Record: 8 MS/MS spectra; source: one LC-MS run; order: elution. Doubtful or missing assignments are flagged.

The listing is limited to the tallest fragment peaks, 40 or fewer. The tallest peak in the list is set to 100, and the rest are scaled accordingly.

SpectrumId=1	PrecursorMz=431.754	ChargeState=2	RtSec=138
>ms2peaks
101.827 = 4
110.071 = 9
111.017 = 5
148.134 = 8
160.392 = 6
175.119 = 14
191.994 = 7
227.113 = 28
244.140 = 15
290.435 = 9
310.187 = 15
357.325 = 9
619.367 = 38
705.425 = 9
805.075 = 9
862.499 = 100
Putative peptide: SRPPHLR (80%)
Observed mass: 861.493 Da
Peaks accounted for: immonium H at 110.071; y1 at 175.119; b2-NH3 at 227.113; b2 at 244.140; y5²⁺ at 310.187; y5 at 619.367; parent at 862.499

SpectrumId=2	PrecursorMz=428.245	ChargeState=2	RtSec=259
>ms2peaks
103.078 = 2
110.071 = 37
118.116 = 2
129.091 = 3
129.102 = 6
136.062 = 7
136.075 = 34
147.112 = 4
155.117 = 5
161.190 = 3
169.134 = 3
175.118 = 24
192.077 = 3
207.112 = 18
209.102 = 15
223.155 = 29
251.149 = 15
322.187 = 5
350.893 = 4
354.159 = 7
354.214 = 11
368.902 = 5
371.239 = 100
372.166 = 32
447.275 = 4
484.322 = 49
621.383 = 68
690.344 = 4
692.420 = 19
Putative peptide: YAHIPVR (99%)
Molecular formula: C40H62N12O9; Matched intensity: 89%; Backbone bonds with an ion: 5 of 6; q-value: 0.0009; Observed mass: 854.475 Da
Peaks accounted for: immonium H at 110.071; immonium Y at 136.075; y1 at 175.118; a2 at 207.112; int AH at 209.102; int HI-CO at 223.155; int HI at 251.149; int AHI at 322.187; b3-H2O at 354.159; y3-NH3 at 354.214; y3 at 371.239; b3 at 372.166; y4 at 484.322; y5 at 621.383; y6 at 692.420

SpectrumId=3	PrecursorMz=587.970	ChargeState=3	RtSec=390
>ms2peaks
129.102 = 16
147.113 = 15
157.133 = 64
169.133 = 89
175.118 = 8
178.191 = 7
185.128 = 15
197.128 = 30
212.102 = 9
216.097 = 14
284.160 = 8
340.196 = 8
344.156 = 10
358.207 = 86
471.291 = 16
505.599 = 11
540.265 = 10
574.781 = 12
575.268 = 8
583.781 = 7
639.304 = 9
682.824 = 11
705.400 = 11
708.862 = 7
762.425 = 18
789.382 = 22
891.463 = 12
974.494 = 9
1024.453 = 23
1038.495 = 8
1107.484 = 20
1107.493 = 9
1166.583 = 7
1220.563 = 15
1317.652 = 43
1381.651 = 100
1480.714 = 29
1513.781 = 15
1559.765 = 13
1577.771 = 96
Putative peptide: AIPVSQQM[Oxidation]EGPHLPNK (99%)
Molecular formula: C76H124N22O24S; Matched intensity: 85%; Backbone bonds with an ion: 11 of 15; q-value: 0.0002; Observed mass: 1760.888 Da
Peaks accounted for: y1-H2O at 129.102; y1 at 147.113; a2 at 157.133; int PV-CO at 169.133; b2 at 185.128; int PV at 197.128; int PN at 212.102; int SQ at 216.097; int PVS at 284.160; y3-H2O at 340.196; int SQQ at 344.156; y3 at 358.207; y4 at 471.291; y10-H2O²⁺ at 574.781; y10-NH3²⁺ at 575.268; y10²⁺ at 583.781; y11-NH3²⁺ at 639.304; y12-NH3²⁺ at 682.824; y6 at 705.400; y7 at 762.425; y14²⁺ at 789.382; y8 at 891.463; y9 at 1038.495; y12-CH4SO at 1317.652; y12 at 1381.651; y13 at 1480.714; y14-H2O at 1559.765; y14 at 1577.771

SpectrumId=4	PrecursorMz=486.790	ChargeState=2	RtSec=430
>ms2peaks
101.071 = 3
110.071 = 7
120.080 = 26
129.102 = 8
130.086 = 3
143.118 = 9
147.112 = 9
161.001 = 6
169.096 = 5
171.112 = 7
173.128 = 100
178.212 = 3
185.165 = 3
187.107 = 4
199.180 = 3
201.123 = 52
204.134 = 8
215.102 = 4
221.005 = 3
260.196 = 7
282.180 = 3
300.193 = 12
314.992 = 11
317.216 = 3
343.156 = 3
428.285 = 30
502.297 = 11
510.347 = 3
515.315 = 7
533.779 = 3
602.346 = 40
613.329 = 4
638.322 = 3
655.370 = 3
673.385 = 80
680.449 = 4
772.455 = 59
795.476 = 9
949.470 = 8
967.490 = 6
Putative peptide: SLVASSPALK (99%)
Molecular formula: C43H77N11O14; Matched intensity: 76%; Backbone bonds with an ion: 7 of 9; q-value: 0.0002; Observed mass: 971.565 Da
Peaks accounted for: y1-H2O at 129.102; y1-NH3 at 130.086; int VA-CO at 143.118; y1 at 147.112; int PA at 169.096; int VA at 171.112; a2 at 173.128; b2 at 201.123; y2 at 260.196; b3-H2O at 282.180; b3 at 300.193; y4 at 428.285; y5 at 515.315; y6 at 602.346; y7-H2O at 655.370; y7 at 673.385; y8 at 772.455

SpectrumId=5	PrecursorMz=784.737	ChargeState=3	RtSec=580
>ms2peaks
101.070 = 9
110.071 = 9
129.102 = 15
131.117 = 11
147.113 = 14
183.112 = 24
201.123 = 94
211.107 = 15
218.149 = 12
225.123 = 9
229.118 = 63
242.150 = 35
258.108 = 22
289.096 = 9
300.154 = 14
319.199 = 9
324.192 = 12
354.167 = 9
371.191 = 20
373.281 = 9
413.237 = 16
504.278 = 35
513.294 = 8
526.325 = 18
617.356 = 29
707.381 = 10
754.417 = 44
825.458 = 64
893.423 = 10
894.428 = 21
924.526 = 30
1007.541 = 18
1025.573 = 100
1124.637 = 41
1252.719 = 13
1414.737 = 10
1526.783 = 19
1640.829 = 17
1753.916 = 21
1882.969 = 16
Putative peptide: EVIQELNNC[Carbamidomethyl]QVTVAHINATAK (99%)
Molecular formula: C99H166N30O34S; Matched intensity: 83%; Backbone bonds with an ion: 16 of 20; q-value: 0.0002; Observed mass: 2351.189 Da
Peaks accounted for: immonium Q at 101.070; immonium H at 110.071; y1-H2O at 129.102; y1 at 147.113; a2 at 201.123; b2-H2O at 211.107; y2 at 218.149; b2 at 229.118; int IQ at 242.150; int QE at 258.108; int C[Carbamidomethyl]Q at 289.096; y3 at 319.199; b3-H2O at 324.192; int IQE at 371.191; y8²⁺ at 413.237; y5 at 504.278; y10²⁺ at 513.294; y6 at 617.356; y7 at 754.417; y8 at 825.458; y9 at 924.526; y10 at 1025.573; y11 at 1124.637; y12 at 1252.719; y14 at 1526.783; y15 at 1640.829; y16 at 1753.916; y17 at 1882.969

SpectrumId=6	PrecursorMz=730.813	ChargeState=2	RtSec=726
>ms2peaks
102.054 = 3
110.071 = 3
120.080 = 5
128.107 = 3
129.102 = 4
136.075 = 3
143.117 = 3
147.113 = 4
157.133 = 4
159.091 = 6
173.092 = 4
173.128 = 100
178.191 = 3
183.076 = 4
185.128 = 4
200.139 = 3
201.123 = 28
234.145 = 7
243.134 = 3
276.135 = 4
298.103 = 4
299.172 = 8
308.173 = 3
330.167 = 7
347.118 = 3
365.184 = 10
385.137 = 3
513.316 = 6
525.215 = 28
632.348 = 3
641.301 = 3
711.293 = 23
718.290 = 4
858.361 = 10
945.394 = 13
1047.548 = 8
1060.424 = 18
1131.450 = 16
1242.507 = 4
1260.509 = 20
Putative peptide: SIEADSFWC[Carbamidomethyl]MSK (99%)
Molecular formula: C63H93N15O21S2; Matched intensity: 80%; Backbone bonds with an ion: 10 of 11; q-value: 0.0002; Observed mass: 1459.611 Da
Peaks accounted for: immonium E at 102.054; immonium F at 120.080; y1-H2O at 129.102; y1 at 147.113; immonium W at 159.091; a2 at 173.128; b2 at 201.123; y2 at 234.145; int IE at 243.134; b3 at 330.167; int WC[Carbamidomethyl] at 347.118; y3 at 365.184; y4 at 525.215; y5 at 711.293; y6 at 858.361; y7 at 945.394; y8 at 1060.424; y9 at 1131.450; y10-H2O at 1242.507; y10 at 1260.509

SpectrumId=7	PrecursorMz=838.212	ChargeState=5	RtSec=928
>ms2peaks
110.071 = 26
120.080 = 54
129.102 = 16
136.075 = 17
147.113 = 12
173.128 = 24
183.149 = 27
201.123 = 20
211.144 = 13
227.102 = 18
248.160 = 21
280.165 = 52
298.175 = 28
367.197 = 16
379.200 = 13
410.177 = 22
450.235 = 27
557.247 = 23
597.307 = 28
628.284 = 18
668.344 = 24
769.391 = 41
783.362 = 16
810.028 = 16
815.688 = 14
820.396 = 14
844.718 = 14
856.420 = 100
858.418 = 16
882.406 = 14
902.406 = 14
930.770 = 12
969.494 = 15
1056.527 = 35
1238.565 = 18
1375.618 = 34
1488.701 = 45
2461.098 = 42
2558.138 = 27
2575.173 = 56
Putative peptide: ANSHFATAFYQHLADSKNNNDNIFLSPLSISTAFAMTK (90%)
Molecular formula: C187H280N50O58S; Matched intensity: 71%; Backbone bonds with an ion: 15 of 37; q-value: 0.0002; Observed mass: 4186.024 Da
Peaks accounted for: immonium H at 110.071; immonium F at 120.080; y1-H2O at 129.102; immonium Y at 136.075; y1 at 147.113; int LS-CO at 173.128; int PL-CO at 183.149; int LS at 201.123; int PL at 211.144; y2 at 248.160; int LSP-H2O at 280.165; int LSP at 298.175; y3 at 379.200; b4 at 410.177; y4 at 450.235; b5 at 557.247; y5 at 597.307; b6 at 628.284; y6 at 668.344; y7 at 769.391; y8 at 856.420; b11 at 1238.565; b12 at 1375.618; b13 at 1488.701; b22 at 2461.098

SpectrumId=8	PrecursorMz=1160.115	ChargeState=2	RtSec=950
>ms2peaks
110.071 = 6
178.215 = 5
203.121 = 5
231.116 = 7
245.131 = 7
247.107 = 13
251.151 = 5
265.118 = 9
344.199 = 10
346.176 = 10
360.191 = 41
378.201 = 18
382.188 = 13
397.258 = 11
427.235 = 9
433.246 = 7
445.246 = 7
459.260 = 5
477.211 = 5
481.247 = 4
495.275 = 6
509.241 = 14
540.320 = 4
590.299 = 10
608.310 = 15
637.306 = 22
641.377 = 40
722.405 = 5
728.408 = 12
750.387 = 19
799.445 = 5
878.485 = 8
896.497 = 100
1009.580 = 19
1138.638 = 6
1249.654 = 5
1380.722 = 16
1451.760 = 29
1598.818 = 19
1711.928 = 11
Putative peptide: YTIMVLFANQEIPASPFHIK (99%)
Molecular formula: C110H167N25O28S; Matched intensity: 86%; Backbone bonds with an ion: 13 of 19; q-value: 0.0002; Observed mass: 2318.215 Da
Peaks accounted for: immonium H at 110.071; int MV-CO at 203.121; int MV at 231.116; int IM at 245.131; b2-H2O at 247.107; int HI at 251.151; b2 at 265.118; int IMV at 344.199; int TIM at 346.176; b3-H2O at 360.191; b3 at 378.201; int PFH at 382.188; y3 at 397.258; int TIMV at 445.246; a4 at 481.247; b4 at 509.241; b5-H2O at 590.299; b5 at 608.310; int PASPFH at 637.306; y5 at 641.377; y6 at 728.408; y7 at 799.445; y8-H2O at 878.485; y8 at 896.497; y9 at 1009.580; y11-NH3 at 1249.654; y12 at 1380.722; y13 at 1451.760; y14 at 1598.818

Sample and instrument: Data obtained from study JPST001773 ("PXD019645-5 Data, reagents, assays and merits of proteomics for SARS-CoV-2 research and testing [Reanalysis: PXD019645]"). The proteins were cleaved with trypsin. Spectra were acquired on Orbitrap Fusion Lumos.